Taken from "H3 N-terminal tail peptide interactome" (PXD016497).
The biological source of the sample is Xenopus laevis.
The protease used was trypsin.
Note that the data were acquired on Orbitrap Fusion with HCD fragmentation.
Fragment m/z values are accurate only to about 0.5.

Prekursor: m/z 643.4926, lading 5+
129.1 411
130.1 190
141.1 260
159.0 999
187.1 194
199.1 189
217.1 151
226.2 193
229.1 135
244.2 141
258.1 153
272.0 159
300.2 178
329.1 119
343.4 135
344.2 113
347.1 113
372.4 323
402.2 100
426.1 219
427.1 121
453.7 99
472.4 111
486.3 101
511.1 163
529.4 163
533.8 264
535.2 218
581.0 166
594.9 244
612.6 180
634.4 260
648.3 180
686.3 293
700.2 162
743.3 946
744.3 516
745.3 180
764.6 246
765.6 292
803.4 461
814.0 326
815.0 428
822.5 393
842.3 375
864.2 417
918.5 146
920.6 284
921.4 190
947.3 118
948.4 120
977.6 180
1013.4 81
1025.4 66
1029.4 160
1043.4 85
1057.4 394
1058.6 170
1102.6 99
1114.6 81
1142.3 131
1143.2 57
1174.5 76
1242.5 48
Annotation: 426.1 is y3 +HNR, 686.3 is y5 +PY, 743.3 is y6 +G, 372.4 is y6^2, 842.3 is y7 +V, 1057.4 is y9 +NT, 594.9 is y10^2 +M, 822.5 is y20^3, 511.1 is b4, 1142.3 is b9, 700.2 is b11^2 +KE, 764.6 is b12^2 +E, 814.0 is b13^2 +V, 864.2 is b14^2 +V, 920.6 is b15^2 +L, 1013.4 is b16^2 +W, 272.0 is y2-NH3, 217.1 is a2, 1242.5 is a10, 159.0 is imm(W), 744.3 is y6 iso1, 1058.6 is y9 iso1, 1143.2 is b9 iso1
Top candidate: DEHEHTYDDKEEVVLWMNTVGPYHNR
Chance of being right: 99%
Mods: none
Calculated mass: 3212.4258 Da
Error: +0.3 ppm
Cleavages seen: 14 of 25
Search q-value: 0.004
Neutral mass: 3212.427 Da
Cleavage: one end was not made by the enzyme
Order taken from the database: D1-E4, H5-T6, Y7-D9, K10-E11, N18-T19, P22-Y23, H24-R26